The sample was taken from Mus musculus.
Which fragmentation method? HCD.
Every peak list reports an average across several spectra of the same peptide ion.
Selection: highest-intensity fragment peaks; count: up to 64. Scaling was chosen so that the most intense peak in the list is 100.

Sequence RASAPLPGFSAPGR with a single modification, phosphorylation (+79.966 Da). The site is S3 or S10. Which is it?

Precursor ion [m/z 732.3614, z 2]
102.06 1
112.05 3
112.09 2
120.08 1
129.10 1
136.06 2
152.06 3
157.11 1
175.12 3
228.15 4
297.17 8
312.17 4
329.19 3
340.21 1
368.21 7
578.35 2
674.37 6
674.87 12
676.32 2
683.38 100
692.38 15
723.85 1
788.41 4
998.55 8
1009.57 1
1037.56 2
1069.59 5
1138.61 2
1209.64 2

A modification at S3 accounts for y8 at 788.41, y10 at 998.55 and y11 at 1069.59, whereas one at S10 does not. The location is S3: RAS[Phospho]APLPGFSAPGR.

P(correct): 0.99
Peak annotations: 112.09 (Imm-R-NH3), 120.08 (Imm-F), 157.11 (y1-H2O), 175.12 (y1), 228.15 (b2), 297.17 (b3-H3PO4), 312.17 (y3-NH3), 329.19 (y3), 368.21 (b4-H3PO4), 578.35 (b6-H3PO4), 676.32 (b6), 683.38 (prec-H3PO4(2+)), 723.85 (prec-NH3(2+)), 788.41 (y8), 998.55 (y10), 1037.56 (b11-H3PO4), 1069.59 (y11), 1138.61 (y12-H3PO4), 1209.64 (y13-H3PO4)